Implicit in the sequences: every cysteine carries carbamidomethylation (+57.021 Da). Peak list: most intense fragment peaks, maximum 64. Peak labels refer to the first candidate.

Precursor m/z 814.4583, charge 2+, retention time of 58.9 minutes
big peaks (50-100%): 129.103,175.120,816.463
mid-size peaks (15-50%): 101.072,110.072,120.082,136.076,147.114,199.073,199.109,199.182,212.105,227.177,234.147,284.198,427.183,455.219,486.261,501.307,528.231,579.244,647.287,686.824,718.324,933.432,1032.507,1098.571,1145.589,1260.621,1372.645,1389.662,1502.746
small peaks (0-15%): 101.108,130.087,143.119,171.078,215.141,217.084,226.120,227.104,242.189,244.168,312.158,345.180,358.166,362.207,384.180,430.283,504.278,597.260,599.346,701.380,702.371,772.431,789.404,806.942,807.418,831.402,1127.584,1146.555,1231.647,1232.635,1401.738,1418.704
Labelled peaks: 147.11 (y1), 234.15 (y2), 362.21 (y3), 1231.65 (y11), 1401.74 (y13), 701.38 (y13 2+), 227.18 (b2), 284.20 (b3), 129.10 (y1-H2O), 130.09 (y1-NH3), 345.18 (y3-NH3), 199.18 (a2), 101.07 (Imm-Q), 101.11 (Imm-K)
Match: LLGINAEKDQALQSK
How sure: firm, 99%
Modified residues: none | Chemical formula: C70H122N20O24 | Calculated monoisotopic mass: 1626.8941 Da | Mass error: +4.9 ppm | Bond coverage: 6 of 14 | Protein's organism: Candida albicans | Residues the ladder does not order: N5-L12

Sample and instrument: Sample origin: Candida albicans. Recorded for this sample: material: isolated mitochondria; extract: FASP trypsin digest. Digested with trypsin. Precursors were fragmented using HCD; instrument: LTQ Orbitrap Elite.